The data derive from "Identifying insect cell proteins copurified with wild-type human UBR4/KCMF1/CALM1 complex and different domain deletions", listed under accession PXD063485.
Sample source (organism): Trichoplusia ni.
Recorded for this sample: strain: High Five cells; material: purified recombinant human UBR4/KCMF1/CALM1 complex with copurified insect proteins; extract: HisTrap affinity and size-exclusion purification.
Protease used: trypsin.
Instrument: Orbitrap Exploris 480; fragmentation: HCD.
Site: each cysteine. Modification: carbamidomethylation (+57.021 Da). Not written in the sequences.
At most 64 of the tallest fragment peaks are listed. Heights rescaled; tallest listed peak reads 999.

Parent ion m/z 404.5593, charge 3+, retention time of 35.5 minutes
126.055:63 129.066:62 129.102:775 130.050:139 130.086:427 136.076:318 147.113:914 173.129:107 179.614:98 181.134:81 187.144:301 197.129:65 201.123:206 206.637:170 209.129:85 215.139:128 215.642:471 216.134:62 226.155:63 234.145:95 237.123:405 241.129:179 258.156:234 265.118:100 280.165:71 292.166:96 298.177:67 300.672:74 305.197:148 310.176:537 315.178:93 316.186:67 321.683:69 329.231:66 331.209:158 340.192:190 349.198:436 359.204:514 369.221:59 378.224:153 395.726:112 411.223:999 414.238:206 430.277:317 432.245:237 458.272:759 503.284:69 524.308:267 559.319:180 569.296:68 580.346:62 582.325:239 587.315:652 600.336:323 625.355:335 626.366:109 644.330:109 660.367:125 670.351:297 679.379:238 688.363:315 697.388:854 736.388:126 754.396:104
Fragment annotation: 147.113: y1 | 310.176: y2 | 411.223: y3 | 524.308: y4 | 625.355: y5 | 754.396: y6 | 258.156: b2 | 359.204: b3 | 458.272: b4 | 587.315: b5 | 688.363: b6 | 129.102: y1-H2O | 130.086: y1-NH3 | 292.166: y2-H2O | 736.388: y6-H2O | 241.129: b2-NH3 | 670.351: b6-H2O | 331.209: a3 | 430.277: a4 | 559.319: a5 | 660.367: a6 | 173.129: internal TV-CO | 187.144: internal TI-CO | 197.129: internal TI-H2O | 201.123: internal TV | 215.139: internal TI | 237.123: internal TY-CO | 265.118: internal TY | 298.177: internal TIT-H2O | 316.186: internal TIT | 136.076: immonium Y
Rank 1: TRTVETITYK
P(correct): 99%
Calculated mass: 1210.6558 Da
Error: +0.3 ppm
Backbone bonds with an ion: 8 of 9
Protein: Protein 4.1 homolog isoform X1 (LOC113494423, A0A7E5VJS5)
Species: Trichoplusia ni
Precursor neutral mass: 1210.656 Da
Order taken from the database: T1-R2